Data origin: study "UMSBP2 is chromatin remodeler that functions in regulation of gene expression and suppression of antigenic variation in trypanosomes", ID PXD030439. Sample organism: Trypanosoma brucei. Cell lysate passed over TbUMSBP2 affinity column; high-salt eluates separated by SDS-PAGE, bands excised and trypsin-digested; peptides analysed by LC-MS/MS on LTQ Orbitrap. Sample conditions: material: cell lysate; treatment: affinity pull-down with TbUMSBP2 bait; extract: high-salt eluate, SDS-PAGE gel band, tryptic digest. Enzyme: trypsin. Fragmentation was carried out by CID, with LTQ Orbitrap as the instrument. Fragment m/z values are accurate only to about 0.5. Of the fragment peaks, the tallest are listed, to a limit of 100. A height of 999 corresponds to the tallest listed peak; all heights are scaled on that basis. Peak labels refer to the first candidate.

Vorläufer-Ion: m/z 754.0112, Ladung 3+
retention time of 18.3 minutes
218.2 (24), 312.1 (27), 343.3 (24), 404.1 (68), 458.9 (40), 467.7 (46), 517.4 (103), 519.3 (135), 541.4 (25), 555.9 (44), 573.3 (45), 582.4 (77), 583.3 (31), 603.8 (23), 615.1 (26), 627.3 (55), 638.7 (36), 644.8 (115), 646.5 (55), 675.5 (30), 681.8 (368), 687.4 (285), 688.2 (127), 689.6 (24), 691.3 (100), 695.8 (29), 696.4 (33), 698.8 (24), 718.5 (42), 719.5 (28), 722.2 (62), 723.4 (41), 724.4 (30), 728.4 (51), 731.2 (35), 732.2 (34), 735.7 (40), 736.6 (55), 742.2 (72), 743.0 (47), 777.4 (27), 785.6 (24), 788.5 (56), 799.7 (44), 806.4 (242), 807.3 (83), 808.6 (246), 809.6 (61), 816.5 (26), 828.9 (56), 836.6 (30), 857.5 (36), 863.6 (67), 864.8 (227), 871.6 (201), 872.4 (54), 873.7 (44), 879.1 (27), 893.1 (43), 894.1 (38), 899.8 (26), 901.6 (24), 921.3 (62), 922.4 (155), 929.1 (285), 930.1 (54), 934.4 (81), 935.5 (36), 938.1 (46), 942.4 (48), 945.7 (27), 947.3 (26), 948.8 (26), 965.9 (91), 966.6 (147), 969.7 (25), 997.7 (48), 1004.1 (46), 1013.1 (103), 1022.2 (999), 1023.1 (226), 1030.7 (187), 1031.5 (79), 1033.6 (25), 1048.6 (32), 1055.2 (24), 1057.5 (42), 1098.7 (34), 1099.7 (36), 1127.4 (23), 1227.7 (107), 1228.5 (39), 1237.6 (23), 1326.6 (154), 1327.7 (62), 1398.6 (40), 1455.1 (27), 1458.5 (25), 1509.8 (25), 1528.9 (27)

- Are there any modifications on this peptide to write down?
  No, there is none to report.

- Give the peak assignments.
  y2: 218.2
y4: 404.1
y5: 519.3
y7: 691.3
y8: 806.4
y9: 934.4
y10: 1033.6
y10(2+): 517.4
y12(2+): 646.5
y15(2+): 808.6
y18(2+): 965.9
y19(2+): 1030.7
b7: 742.2
b11: 1227.7
b12: 1326.6
b14(2+): 785.6
b16(2+): 871.6
b17(2+): 929.1
b19(2+): 1022.2
b19(3+): 681.8
b20(2+): 1057.5
b3-18: 312.1
b19-18(2+): 1013.1
y8 13C: 807.3
y9 13C: 935.5
b11 13C: 1228.5
b12 13C: 1327.7

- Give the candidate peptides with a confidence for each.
  AEEGEEPKVEEVKDGDDADAK 0.99

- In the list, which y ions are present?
  y2, y4, y5, y7, y8, y9, y10, y12, y15, y18 and y19.

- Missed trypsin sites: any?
  2, on the C-terminal side of K8 and K13.